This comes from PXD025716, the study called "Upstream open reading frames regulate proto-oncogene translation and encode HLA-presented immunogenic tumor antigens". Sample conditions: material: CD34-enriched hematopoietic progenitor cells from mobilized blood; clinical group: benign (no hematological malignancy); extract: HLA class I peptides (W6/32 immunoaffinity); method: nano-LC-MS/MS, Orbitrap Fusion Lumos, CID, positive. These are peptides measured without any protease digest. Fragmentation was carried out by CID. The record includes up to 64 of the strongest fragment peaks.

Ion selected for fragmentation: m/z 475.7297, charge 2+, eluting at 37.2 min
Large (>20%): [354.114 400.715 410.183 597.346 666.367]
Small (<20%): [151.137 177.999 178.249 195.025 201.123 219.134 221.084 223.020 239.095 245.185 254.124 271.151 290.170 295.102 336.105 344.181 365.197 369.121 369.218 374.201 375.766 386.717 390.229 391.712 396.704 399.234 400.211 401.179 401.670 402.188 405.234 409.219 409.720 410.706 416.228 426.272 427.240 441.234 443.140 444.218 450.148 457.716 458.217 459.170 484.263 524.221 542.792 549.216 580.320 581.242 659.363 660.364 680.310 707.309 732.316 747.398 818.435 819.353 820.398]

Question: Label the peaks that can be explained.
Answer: 201.123 y2-18 | 219.134 y2 | 254.124 b2-17 | 271.151 b2 | 401.179 b8-18^2 | 401.670 b8-17^2 | 410.183 b8^2 | 427.240 b4 | 524.221 y5 | 581.242 y6 | 680.310 y7 | 819.353 b8

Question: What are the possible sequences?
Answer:
  RNVGMACSI (secure, 98%)

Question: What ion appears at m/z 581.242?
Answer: The peak at m/z 581.242 belongs to y6, i.e. the last 6 residues (GMACSI), charge 1+.

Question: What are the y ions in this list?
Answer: y2, y5, y6 and y7.